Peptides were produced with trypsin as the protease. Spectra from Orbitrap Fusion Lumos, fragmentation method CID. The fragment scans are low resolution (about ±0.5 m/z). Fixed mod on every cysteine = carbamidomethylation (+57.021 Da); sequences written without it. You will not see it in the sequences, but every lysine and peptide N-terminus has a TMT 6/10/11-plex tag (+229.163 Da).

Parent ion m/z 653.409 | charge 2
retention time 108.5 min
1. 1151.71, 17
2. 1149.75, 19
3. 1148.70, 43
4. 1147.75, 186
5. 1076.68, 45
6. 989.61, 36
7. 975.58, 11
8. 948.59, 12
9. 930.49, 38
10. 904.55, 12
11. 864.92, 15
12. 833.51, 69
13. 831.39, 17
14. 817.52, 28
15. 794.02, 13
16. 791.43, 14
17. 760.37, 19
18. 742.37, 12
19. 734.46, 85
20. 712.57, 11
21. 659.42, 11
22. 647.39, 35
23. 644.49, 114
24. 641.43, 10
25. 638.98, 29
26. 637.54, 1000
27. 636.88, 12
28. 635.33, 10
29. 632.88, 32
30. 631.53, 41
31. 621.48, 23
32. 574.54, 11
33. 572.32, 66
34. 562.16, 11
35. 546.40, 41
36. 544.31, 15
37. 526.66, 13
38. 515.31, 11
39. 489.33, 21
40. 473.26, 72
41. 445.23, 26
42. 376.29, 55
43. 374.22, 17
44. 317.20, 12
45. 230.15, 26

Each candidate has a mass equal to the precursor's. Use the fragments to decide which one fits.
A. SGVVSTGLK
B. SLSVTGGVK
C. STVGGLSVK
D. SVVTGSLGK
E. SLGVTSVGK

A, i.e. SGVVSTGLK. Matching b and y ions: 15 for A, 5 for B, 9 for C, 8 for D and 4 for E.

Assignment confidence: 99%
Fragment ions:
- 376.29: y1
- 489.33: y2
- 546.40: y3
- 647.39: y4
- 734.46: y5
- 833.51: y6
- 989.61: y8
- 473.26: b3
- 572.32: b4
- 659.42: b5
- 817.52: b7
- 930.49: b8
- 445.23: a3
- 644.49: prec-H2O^2